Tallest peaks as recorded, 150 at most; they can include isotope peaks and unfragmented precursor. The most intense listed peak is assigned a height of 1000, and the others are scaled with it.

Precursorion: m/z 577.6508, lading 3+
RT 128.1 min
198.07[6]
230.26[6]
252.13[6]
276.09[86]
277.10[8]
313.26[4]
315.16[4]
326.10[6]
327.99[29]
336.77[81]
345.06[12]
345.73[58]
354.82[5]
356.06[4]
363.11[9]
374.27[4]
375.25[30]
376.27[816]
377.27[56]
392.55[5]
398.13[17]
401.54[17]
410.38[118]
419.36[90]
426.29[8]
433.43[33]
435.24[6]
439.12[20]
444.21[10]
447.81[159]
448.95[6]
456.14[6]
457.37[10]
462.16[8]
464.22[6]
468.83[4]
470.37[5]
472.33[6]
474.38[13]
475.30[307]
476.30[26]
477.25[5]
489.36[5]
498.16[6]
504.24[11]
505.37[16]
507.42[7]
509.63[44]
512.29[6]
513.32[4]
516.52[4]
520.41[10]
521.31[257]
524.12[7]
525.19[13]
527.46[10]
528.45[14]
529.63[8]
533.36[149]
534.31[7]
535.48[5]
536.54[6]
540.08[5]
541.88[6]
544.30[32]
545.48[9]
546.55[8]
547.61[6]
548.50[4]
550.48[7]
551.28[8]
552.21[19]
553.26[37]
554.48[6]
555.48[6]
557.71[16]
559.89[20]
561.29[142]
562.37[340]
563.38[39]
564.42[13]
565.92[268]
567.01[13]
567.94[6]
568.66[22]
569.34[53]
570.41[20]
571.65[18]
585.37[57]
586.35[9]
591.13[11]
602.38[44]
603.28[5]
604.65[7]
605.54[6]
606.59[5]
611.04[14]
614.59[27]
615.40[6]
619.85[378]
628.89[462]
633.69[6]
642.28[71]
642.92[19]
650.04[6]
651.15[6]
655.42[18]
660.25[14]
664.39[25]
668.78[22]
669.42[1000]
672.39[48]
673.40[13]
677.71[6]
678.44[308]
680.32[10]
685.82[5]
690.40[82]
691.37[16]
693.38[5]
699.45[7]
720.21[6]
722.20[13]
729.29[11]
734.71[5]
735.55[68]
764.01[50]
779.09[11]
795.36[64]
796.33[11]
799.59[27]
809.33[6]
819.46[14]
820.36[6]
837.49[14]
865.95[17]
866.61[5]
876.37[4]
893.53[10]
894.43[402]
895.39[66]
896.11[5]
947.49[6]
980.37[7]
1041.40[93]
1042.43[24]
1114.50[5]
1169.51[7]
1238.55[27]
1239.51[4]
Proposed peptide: [+229.1629]-SFSEDVFQSVK[+229.1629] 99%
Molecular formula: C73[13C]8H125N15[15N]2O24
Theoretical neutral mass: 1729.9292 Da
Precursor mass error: +0.8 ppm
Share of listed intensity explained: 74%
Cleavages seen: 7 of 10
Protein: A-kinase anchor protein 11 (AKAP11, Q9UKA4)
Location: 18-28
Organism: Homo sapiens
Observed mass: 1729.931 Da
Peaks accounted for: b3^2+ (276.09), y4^2+ (345.73), y1 (376.27), y1 13C (377.27), y5-H2O^2+ (410.38), y5^2+ (419.36), b6^2+ (447.81), y2 (475.30), y2 13C (476.30), b7^2+ (521.31), b3-H2O (533.36), b3-H2O 13C (534.31), y3-H2O (544.30), y3-H2O 13C (545.48), y3 (562.37), y3 13C (563.38), b8^2+ (585.37), b9-H2O^2+ (619.85), b9^2+ (628.89), b10-H2O^2+ (669.42), y4-H2O (672.39), y4-H2O 13C (673.40), b10^2+ (678.44), y4 (690.40), y4 13C (691.37), b5 (795.36), b5 13C (796.33), b6 (894.43), b6 13C (895.39), b7 (1041.40), b7 13C (1042.43), b9-H2O (1238.55), b9-H2O 13C (1239.51)

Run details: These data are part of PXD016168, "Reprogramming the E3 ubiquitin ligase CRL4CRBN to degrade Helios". The sample material stems from Homo sapiens. Experimental condition: run type: fraction series; strain: Jurkat; material: cells; health: T-cell acute lymphoblastic leukemia cell line; time: 4 hours; tmt channels: vehicle (DMSO) x3, ALV1 1 µM, ALV2 1 µM; fraction: 1. Digestion: trypsin. Instrument and fragmentation method: Orbitrap Fusion Lumos, CID. Fragments were measured at unit resolution, so match them within 0.5 m/z.